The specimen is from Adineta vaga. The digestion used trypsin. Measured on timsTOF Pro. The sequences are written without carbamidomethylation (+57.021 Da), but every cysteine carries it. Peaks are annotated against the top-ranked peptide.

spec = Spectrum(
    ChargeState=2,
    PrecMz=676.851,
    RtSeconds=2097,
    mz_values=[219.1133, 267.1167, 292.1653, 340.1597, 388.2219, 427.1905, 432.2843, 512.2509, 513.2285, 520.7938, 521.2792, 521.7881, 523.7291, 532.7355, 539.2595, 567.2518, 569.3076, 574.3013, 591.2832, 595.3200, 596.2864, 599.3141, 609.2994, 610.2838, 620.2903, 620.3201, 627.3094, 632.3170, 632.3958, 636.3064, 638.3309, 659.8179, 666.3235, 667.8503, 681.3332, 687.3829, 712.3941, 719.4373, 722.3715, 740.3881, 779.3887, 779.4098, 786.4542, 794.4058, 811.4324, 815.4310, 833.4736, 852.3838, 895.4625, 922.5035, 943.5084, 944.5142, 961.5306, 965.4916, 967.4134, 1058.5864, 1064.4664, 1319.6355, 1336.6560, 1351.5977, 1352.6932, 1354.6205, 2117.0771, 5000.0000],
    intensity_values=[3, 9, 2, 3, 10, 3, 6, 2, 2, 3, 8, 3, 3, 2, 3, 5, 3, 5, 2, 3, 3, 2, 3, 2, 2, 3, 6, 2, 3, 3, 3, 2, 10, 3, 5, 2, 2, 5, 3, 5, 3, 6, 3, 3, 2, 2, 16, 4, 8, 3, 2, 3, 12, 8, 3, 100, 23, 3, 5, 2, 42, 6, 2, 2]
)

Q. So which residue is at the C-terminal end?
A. Lysine (K).

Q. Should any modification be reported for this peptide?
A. No modifications to list.

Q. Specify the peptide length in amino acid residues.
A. It has 12 residues.

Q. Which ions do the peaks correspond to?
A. {"432.2843": "y4", "632.3958": "y6", "719.4373": "y7", "833.4736": "y8", "961.5306": "y9", "1058.5864": "y10", "595.3200": "y11^2", "943.5084": "y9-H2O", "944.5142": "y9-NH3", "520.7938": "y10-H2O^2", "521.2792": "y10-NH3^2", "267.1167": "a2", "667.8503": "parent-H2O^2", "1352.6932": "parent", "340.1597": "internal PQN", "627.3094": "internal PQNSSL"}

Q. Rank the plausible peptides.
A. YMPQNSSLIATK
Confidence: 0.99

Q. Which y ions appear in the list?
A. y4, y6, y7, y8, y9, y10 and y11.